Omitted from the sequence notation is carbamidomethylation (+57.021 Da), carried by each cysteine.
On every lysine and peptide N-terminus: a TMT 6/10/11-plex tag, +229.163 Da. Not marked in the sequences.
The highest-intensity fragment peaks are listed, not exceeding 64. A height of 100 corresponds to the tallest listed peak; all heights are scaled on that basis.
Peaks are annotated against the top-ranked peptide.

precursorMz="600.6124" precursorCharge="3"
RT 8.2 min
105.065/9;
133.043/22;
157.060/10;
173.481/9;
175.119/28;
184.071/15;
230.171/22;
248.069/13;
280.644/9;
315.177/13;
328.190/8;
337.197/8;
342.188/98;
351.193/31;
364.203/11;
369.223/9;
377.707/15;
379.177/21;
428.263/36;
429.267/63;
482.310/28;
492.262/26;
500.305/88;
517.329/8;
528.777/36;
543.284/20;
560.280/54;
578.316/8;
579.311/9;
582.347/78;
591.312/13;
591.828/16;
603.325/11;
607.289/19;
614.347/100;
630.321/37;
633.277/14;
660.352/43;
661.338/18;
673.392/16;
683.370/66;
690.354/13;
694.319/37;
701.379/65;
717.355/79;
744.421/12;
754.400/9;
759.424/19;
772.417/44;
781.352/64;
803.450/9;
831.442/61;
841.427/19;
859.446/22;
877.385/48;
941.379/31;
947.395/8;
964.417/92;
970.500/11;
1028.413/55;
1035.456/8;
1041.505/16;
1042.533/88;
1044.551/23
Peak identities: C(cam) immonium = 133.043, y1 = 175.119, tag ion = 230.171, y3-CH4SO = 315.177, y3 = 379.177, y4-CH4SO = 428.263, b3 = 429.267, y4 = 492.262, b4 = 500.305, y5 = 607.289, b5 = 614.347, y6-CH4SO = 630.321, b6-H2O = 683.370, y6 = 694.319, b6 = 701.379, y7-CH4SO = 717.355, a7 = 744.421, b7-H2O = 754.400, b7 = 772.417, y7 = 781.352, b8 = 859.446, y8-CH4SO = 877.385, y8 = 941.379, y9-CH4SO = 964.417, y9 = 1028.413, y10-CH4SO = 1035.456
Candidate: AGAANSASCSSDLGM[+15.9949]R (0.99)
Modified residues: oxidation on M15
Calculated monoisotopic mass: 1798.8141 Da
Intensity explained: 56%
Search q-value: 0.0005
Species: Chlamydomonas reinhardtii
Order taken from the database: A1-A3, G14-M15

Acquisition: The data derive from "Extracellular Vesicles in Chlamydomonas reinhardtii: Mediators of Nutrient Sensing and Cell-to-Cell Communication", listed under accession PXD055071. The biological material was derived from Chlamydomonas reinhardtii. Cleavage enzyme: trypsin. Mass spectrometer: Orbitrap Fusion. Fragmentation method: HCD.